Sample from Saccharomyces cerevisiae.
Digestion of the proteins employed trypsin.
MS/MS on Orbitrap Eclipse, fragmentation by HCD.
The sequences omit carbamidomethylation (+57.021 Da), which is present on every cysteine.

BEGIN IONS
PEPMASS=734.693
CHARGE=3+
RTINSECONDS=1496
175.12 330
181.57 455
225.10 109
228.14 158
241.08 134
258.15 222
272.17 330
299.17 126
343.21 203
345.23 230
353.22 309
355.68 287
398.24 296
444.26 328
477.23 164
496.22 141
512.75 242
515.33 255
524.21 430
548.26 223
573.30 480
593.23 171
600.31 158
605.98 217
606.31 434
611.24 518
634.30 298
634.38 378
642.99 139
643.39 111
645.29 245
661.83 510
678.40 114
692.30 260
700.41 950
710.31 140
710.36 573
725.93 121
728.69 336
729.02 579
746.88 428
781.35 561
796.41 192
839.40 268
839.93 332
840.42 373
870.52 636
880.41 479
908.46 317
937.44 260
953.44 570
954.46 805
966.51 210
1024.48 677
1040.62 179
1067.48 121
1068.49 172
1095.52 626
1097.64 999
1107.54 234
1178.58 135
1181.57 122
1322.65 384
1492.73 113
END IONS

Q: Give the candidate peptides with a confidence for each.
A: [Acetyl]-SEQHSVAVGK[Acetyl]AANEHETAPR (high)

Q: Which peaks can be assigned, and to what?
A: 175.12 y1+, 225.10 HS internal, 228.14 GK[Acetyl] internal, 241.08 b2-H2O+, 258.15 SVA internal, 272.17 y2+, 299.17 GK[Acetyl]A internal, 343.21 y3+, 355.68 y6++, 398.24 AVGK[Acetyl] internal, 444.26 y4+, 477.23 y8++, 496.22 a4+, 512.75 y9++, 524.21 b4+, 548.26 y10++, 573.30 y5+, 593.23 b5-H2O+, 605.98 y17+++, 606.31 y17+++ iso1, 611.24 b5+, 661.83 y12++, 692.30 b6-H2O+, 710.31 b6+, 710.36 y6+, 728.69 parent-H2O+++, 729.02 parent-NH3+++, 746.88 y14++, 781.35 b7+, 796.41 y15++, 839.40 y7+, 839.93 y16++, 840.42 y16++ iso1, 880.41 b8+, 908.46 y17++, 937.44 b9+, 953.44 y8+, 1024.48 y9+, 1095.52 y10+, 1107.54 b10+, 1178.58 b11+, 1322.65 y12+